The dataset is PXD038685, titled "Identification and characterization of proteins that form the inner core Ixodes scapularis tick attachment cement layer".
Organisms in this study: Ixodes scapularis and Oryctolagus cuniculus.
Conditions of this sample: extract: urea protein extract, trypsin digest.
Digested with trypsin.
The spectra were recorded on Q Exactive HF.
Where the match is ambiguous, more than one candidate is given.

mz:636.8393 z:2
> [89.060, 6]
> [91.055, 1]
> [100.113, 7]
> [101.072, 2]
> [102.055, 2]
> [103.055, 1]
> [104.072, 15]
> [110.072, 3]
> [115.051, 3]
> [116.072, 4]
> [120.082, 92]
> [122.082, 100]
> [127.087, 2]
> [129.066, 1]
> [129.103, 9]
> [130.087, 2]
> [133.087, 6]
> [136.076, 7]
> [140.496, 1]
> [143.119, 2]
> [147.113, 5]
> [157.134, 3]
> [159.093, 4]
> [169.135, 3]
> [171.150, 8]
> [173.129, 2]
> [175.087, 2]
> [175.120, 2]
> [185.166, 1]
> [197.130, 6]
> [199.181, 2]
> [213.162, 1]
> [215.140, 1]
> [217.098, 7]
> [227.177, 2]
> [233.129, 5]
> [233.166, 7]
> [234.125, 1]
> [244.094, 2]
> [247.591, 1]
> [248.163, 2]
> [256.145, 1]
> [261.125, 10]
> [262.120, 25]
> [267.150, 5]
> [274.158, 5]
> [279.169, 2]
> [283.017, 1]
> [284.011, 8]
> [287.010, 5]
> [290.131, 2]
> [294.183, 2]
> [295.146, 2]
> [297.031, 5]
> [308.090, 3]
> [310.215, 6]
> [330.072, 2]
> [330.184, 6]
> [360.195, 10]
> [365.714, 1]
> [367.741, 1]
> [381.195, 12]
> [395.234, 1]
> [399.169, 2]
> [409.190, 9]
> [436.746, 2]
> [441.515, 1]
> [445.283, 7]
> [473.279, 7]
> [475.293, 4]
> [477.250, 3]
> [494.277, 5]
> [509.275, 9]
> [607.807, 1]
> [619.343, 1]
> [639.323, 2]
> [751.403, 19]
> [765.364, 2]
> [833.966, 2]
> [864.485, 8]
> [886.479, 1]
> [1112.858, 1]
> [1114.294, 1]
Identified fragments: 102.055: immonium E, 115.051: b2, 120.082: immonium F, 129.103: y1-18, 130.087: y1-17, 147.113: y1, 234.125: a3, 244.094: internal-EGG, 262.120: b3, 294.183: y2, 381.195: a4, 395.234: y3, 409.190: b4, 509.275: y5, 751.403: y7, 864.485: y8
Best candidate: GGFFILEGGTFK, probability 0.99
Elemental formula: C62H89N13O16
Precursor error: +7.1 ppm
Share of listed intensity explained: 37%
Backbone bonds with an ion: 8 of 11
Neutral mass: 1271.664 Da
Residues the ladder does not order: L6-E7